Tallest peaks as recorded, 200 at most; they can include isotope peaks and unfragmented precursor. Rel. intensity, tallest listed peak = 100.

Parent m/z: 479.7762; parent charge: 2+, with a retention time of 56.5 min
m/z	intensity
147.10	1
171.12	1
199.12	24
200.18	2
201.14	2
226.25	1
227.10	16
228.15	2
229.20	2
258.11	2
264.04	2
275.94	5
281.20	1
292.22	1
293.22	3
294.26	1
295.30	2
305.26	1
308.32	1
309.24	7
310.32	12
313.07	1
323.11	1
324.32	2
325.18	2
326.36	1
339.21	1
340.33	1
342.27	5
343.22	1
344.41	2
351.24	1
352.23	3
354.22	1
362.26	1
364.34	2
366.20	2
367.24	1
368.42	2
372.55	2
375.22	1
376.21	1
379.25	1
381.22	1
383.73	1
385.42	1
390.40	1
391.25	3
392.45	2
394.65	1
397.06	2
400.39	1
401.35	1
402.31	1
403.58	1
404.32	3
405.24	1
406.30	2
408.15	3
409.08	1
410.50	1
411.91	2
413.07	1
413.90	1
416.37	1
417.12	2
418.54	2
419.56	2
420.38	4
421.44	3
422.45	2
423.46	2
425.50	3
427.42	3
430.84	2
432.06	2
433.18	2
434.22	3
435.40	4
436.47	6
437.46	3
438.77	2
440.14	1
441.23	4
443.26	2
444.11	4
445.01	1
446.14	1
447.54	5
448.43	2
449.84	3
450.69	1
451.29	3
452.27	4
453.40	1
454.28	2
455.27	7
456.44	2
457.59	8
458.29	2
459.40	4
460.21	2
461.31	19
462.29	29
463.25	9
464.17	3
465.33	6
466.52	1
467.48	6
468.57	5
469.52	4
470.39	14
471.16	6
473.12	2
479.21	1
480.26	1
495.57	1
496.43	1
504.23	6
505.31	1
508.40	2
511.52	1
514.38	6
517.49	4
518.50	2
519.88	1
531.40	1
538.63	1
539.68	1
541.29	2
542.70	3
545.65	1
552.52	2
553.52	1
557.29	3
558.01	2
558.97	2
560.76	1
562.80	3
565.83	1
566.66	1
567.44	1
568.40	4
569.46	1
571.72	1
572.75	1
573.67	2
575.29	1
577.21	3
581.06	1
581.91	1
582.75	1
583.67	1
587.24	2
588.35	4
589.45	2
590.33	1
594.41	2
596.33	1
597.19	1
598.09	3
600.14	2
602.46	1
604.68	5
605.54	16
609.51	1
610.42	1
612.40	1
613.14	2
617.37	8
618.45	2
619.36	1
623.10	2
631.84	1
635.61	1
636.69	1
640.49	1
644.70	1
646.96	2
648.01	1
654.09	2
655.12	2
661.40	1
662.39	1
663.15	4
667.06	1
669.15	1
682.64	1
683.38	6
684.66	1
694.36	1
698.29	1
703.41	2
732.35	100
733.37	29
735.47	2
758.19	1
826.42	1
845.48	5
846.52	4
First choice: IIDLLDEK, probability 99%
Mods: none; Chemical formula: C43H75N9O15; Monoisotopic mass: 957.5383 Da; Precursor error: -0.4 ppm; Matched intensity: 33%; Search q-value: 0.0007; Measured neutral mass: 957.538 Da; Order not shown by the fragments: E7-K8
Explained peaks: 732.35 is y6 | 733.37 is y6 isotope | 199.12 is a2 | 227.10 is b2 | 617.37 is y5 | 455.27 is b4 | 504.23 is y4 | 683.38 is b6 | 342.27 is b3 | 845.48 is y7 | 568.40 is b5 | 391.25 is y3 | 456.44 is b4 isotope | 258.11 is y2-H2O | 618.45 is y5 isotope | 505.31 is y4 isotope | 569.46 is b5 isotope

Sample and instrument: The sample was prepared from Clostridioides difficile 050-P50-2011. Digestion: trypsin. Precursors were fragmented using CID; instrument: LTQ Orbitrap Elite. Low-resolution MS/MS; allow 0.5 m/z on fragment masses.